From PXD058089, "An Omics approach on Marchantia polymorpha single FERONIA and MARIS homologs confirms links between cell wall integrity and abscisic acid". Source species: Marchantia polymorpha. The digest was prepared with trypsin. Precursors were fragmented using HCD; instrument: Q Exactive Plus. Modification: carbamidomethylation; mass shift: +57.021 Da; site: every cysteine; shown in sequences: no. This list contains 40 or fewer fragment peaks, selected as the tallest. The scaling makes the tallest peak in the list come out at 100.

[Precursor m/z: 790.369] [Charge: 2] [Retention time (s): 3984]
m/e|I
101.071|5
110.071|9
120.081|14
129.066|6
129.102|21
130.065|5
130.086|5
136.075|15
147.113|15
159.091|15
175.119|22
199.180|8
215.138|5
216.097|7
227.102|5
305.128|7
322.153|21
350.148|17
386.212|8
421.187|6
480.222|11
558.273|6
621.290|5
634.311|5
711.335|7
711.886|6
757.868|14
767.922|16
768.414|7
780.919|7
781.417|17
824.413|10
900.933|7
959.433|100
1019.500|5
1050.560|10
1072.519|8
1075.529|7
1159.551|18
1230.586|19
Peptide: WYASLPCSTQPNR - 99%
Modifications: only the fixed ones | Calculated monoisotopic mass: 1578.7249 Da | Share of listed intensity explained: 53% | Cleavages seen: 6 of 12 | Protein match: Phospholipase C (Mp_4g11070, A0AAF6B8P2) | Location: 168-180 | Species: Marchantia polymorpha | Neutral mass: 1578.723 Da | Residues whose order the peaks leave open: W1-Y2, P6-Q10, P11-N12
Fragment matches: 175.119 [y1+], 386.212 [y3+], 959.433 [y8+], 480.222 [y8++], 1072.519 [y9+], 1159.551 [y10+], 1230.586 [y11+], 350.148 [b2+], 421.187 [b3+], 322.153 [a2+], 101.071 [imm Q], 136.075 [imm Y], 159.091 [imm W]